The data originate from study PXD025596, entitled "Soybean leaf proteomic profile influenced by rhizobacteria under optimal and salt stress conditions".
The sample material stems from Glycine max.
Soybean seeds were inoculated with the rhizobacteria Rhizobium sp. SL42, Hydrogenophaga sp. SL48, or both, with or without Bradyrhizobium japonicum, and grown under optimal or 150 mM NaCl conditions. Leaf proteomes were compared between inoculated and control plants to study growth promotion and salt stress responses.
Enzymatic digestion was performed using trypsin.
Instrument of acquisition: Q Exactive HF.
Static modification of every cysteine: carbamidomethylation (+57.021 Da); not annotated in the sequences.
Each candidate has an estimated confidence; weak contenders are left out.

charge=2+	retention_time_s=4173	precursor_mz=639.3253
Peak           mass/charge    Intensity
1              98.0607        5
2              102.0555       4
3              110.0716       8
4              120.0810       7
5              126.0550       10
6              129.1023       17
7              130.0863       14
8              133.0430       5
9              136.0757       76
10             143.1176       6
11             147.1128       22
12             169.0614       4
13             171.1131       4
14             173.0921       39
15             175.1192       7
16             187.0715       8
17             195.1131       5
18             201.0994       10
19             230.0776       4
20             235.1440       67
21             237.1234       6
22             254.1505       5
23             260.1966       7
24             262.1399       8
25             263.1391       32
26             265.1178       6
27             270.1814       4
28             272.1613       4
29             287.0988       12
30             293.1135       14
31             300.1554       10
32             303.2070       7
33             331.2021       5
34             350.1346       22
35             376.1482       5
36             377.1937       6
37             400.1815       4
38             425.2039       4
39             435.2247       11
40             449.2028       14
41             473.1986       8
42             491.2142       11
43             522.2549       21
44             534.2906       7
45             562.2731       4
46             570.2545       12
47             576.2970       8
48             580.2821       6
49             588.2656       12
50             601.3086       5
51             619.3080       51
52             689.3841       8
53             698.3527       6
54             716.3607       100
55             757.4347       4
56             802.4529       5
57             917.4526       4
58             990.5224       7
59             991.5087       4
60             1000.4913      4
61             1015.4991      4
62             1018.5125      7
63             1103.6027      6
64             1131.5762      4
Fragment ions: 147.11 [y1+ +K], 262.14 [y2+ +D], 425.20 [y3+ +Y], 522.25 [y4+ +P], 619.31 [y5+ +P], 716.36 [y6+ +P], 263.14 [b2+ +VY], 449.20 [b4+ +EG], 129.10 [y1-H2O+], 130.09 [y1-NH3+], 698.35 [y6-H2O+], 435.22 [y8-NH3++], 235.14 [a2+], 143.12 [internal GI-CO], 169.06 [internal EG-H2O], 171.11 [internal GI], 187.07 [internal EG], 195.11 [internal PP], 265.12 [internal YE-CO], 293.11 [internal YE], 300.16 [internal EGI], 350.13 [internal YEG], 376.15 [internal PYD], 570.25 [internal PPPYD], 102.06 [imm. E], 136.08 [imm. Y]
Best match: VYEGIPPPYDK [firm]
Molecular formula: C61H88N12O18 | Calculated mass: 1276.6340 Da | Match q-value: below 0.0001 | Observed mass: 1276.636 Da